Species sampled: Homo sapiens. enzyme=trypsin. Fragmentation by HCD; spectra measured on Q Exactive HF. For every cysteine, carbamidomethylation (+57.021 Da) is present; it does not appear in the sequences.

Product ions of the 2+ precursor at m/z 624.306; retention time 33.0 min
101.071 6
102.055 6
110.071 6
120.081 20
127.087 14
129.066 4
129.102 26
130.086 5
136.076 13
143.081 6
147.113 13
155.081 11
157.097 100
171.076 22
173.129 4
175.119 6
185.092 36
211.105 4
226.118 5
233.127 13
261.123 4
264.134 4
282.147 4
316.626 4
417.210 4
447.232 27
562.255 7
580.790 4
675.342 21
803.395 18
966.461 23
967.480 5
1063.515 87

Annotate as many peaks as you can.
175.119: y1; 447.232: y4; 562.255: y5; 675.342: y6; 803.395: y7; 966.461: y8; 1063.515: y9; 580.790: y10(2+); 185.092: b2; 282.147: b3; 264.134: b3-H2O; 157.097: a2; 233.127: int(PY-CO); 261.123: int(PY); 101.071: Q immonium; 136.076: Y immonium

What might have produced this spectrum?
SPPYQLDSQGR
Confidence: high, 99%

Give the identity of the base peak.
The annotation at m/z 157.097 is a2, which stands for the first 2 residues (SP), charge 1+, minus CO.

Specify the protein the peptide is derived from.
Basal cell adhesion molecule (BCAM, P50895), residues 99 to 109.

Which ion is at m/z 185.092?
Peak m/z 185.092 -> b2: the first 2 residues (SP), charge 1+.

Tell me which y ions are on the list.
y1, y4, y5, y6, y7, y8, y9 and y10.